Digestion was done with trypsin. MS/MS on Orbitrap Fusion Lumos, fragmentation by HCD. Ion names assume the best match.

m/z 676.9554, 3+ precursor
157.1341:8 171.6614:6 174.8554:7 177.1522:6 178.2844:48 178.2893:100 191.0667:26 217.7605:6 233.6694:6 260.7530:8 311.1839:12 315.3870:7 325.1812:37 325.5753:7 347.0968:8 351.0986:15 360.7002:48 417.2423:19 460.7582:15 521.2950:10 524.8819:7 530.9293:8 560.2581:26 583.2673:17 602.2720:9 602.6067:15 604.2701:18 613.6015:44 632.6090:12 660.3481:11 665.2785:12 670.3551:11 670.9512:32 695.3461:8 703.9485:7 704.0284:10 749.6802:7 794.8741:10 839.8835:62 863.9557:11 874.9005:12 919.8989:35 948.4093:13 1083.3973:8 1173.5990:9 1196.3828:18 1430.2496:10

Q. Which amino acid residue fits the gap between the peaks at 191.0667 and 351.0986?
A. It works out to 160.0319, which fits cysteine (C) with carbamidomethylation (residue mass 160.0306).

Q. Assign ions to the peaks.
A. 191.0667 y2 | 351.0986 y3 | 1196.3828 y10 | 521.2950 b4 | 325.1812 b5(2+) | 360.7002 b6(2+) | 417.2423 b7(2+) | 460.7582 b8(2+) | 695.3461 b12(2+) | 839.8835 b14(2+) | 919.8989 b15(2+) | 948.4093 b16(2+) | 670.9512 precursor-H2O(3+)

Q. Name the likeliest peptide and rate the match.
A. RLNHQAISATHC(cam)C(cam)EC(cam)GD
Conf.: 0.99
Other candidates: n/a

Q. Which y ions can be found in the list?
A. y2, y3 and y10.

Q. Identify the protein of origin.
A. Conjugal transfer protein TraR (AU473_22640, A0AAN1ALQ8), residues 24 to 40; the same sequence is also encoded elsewhere (other genes: 1).

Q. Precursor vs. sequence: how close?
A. Expected m/z 676.9526; deviation +4.1 ppm.

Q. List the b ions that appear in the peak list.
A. b4, b5, b6, b7, b8, b12, b14, b15 and b16.